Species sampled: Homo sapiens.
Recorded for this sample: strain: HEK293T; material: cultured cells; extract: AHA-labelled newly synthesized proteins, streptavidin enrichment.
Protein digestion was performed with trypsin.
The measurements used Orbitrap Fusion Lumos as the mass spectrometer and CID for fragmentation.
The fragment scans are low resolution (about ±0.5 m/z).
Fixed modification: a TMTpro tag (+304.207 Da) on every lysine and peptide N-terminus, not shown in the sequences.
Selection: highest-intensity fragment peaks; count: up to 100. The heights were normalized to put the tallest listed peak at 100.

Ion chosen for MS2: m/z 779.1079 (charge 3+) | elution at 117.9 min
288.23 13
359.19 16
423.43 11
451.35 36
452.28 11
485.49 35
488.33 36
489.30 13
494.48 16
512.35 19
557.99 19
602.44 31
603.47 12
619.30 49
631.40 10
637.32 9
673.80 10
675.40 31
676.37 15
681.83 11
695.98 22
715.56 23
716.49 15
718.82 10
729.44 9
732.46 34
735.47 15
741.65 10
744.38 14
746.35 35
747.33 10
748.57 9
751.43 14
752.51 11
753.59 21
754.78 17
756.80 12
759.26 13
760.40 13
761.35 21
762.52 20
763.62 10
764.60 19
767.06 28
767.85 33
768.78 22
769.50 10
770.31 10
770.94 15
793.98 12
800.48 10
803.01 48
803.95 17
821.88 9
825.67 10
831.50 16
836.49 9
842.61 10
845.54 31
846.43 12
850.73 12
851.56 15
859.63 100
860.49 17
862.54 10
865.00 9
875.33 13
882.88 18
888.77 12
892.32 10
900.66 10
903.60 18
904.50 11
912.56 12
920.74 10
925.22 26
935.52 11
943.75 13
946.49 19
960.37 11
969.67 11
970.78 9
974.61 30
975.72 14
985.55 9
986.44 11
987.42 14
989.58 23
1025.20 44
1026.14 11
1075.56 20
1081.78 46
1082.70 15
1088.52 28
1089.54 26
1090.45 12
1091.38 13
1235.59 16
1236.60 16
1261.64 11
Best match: LALIGQSLFGQEVYSHLR (confidence 90%)
Modifications: only the fixed ones
Chemical formula: C101[13C]7H172N26[15N]2O29
Mass error: -0.1 ppm
Matched intensity: 13%
Bond coverage: 8 of 17
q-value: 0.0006
Protein match: Mitochondrial 10-formyltetrahydrofolate dehydrogenase (ALDH1L2, Q3SY69)
Residues whose order the peaks leave open: L1-L3, G5-Q6, S7-L8, G10-V13, S15-H16, L17-R18
Marked peaks:
288.23,y2
512.35,y4
602.44,b3
603.47,b3 isotope
675.40,y5
676.37,y5 isotope
715.56,b4
900.66,b6
903.60,y7 or b14-H2O++
912.56,b14++
969.67,b7-H2O
1088.52,y9
1235.59,y10